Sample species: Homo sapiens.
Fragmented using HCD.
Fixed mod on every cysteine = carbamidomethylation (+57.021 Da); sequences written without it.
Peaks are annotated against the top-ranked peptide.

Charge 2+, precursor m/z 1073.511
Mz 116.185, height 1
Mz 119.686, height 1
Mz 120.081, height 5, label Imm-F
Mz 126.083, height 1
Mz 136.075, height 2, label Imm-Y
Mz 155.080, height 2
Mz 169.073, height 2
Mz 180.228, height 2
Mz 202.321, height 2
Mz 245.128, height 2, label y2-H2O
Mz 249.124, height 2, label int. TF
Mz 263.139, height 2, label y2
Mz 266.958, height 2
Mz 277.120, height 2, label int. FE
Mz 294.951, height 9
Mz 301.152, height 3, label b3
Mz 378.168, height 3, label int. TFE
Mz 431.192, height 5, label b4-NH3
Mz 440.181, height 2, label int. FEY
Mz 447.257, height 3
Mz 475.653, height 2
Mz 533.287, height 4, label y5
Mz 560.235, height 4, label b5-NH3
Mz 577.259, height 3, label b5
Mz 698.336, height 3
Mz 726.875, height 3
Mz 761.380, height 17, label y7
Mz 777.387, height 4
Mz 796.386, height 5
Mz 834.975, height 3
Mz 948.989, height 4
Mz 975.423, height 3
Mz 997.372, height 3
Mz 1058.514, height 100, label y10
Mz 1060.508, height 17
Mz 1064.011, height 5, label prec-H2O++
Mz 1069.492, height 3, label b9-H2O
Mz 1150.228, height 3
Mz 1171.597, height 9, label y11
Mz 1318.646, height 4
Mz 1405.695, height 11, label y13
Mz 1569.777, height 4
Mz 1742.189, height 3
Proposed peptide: QATFEYSFIPAEPMGGRPF via the M+1 peak
Match probability: 0.90
Other candidates: -
Elemental formula: C100H141N23O28S | Theoretical neutral mass: 2144.0037 Da | Intensity explained: 69% | Backbone bonds with an ion: 8 of 18 | Organism: Homo sapiens | Neutral mass: 2145.007 Da (M+1 peak) | Order not fixed by the main ion series: Q1-T3, F4-E5, S7-F8, P10-E12, P13-M14, G15-R17, P18-F19